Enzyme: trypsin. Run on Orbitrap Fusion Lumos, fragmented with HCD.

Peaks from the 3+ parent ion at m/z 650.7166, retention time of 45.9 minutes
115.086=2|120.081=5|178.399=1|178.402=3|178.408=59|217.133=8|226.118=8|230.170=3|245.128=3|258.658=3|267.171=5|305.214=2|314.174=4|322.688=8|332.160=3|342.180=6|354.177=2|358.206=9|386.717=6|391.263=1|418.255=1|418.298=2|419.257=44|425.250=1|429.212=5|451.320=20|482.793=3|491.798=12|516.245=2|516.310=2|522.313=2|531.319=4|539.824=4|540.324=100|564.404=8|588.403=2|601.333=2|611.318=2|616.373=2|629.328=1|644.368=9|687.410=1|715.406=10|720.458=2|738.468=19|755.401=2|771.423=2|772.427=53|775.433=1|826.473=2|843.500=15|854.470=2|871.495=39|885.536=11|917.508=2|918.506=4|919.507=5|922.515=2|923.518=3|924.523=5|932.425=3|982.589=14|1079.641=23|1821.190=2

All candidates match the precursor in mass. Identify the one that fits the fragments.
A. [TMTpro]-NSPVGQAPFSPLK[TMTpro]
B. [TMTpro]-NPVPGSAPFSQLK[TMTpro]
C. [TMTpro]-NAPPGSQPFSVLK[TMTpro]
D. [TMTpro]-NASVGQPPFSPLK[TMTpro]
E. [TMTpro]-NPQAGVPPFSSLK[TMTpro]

(E)
b and y ions that find a matching peak: 3 for A, 4 for B, 3 for C, 4 for D and 14 for E.

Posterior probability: 0.99
Peak labels:
120.08: F immonium
217.13: internal-PF-CO
226.12: internal-PQ
245.13: internal-PF
305.21: intact tag
332.16: internal-PFS
342.18: internal-PPF
354.18: internal-PQAG
391.26: a1
419.26: b1
429.21: internal-PPFS
451.32: y1
482.79: y6-H2O^2+
491.80: y6^2+
516.25: internal-PPFSS
516.31: b2
531.32: y7-H2O^2+
540.32: y7^2+
564.40: y2
616.37: a3
629.33: internal-PPFSSL
644.37: b3
687.41: a4
715.41: b4
720.46: y4-H2O
738.47: y4
755.40: b5-NH3
772.43: b5
843.50: a6
854.47: b6-NH3
871.50: b6
885.54: y5
982.59: y6
1079.64: y7